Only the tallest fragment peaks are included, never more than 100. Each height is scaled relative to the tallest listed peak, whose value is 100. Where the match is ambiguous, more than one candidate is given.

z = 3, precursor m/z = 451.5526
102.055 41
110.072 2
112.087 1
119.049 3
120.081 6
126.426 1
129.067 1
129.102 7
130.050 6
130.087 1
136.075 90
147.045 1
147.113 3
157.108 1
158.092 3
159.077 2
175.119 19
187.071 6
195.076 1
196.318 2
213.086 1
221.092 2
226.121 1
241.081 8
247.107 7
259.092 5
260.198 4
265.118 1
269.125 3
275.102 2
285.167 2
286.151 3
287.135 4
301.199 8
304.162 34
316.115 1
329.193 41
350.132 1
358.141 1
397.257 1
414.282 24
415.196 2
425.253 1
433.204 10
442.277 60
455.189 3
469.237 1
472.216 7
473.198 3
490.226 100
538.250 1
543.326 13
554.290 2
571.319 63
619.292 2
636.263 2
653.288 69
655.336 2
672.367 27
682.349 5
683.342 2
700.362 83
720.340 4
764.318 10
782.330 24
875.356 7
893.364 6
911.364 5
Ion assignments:
175.12: y1
304.16: y2
433.20: y3
490.23: y4
653.29: y5
782.33: y6
329.19: b3
442.28: b4
571.32: b5
700.36: b6
157.11: y1-18
158.09: y1-17
286.15: y2-18
287.14: y2-17
415.20: y3-18
472.22: y4-18
473.20: y4-17
636.26: y5-17
764.32: y6-18
893.36: y7-18
425.25: b4-17
554.29: b5-17
682.35: b6-18
301.20: a3
414.28: a4
543.33: a5
672.37: a6
159.08: int(GE-28)
187.07: int(GE)
221.09: int(YG)
241.08: int(EE-18)
259.09: int(EE)
316.12: int(GEE)
350.13: int(EYG)
102.06: E immonium
112.09: R-17 immonium
136.08: Y immonium
Peptide matches:
- RTAIEEYGEER - very strong, 99%
Modifications: none | Error: -0.6 ppm | Intensity explained: 90% | Bonds covered: 8 of 10 | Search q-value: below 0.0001 | Protein's organism: Sordaria macrospora | Neutral mass: 1351.636 Da

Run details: The sample under study is from Sordaria macrospora. Sample details: strain: R19027 (wild type); genotype: wild type; genome: PRJNA391581; material: mycelium; time: 7 days; medium: BMM liquid medium; method: trypsin digestion, pH 8. Proteins were cut into peptides with trypsin.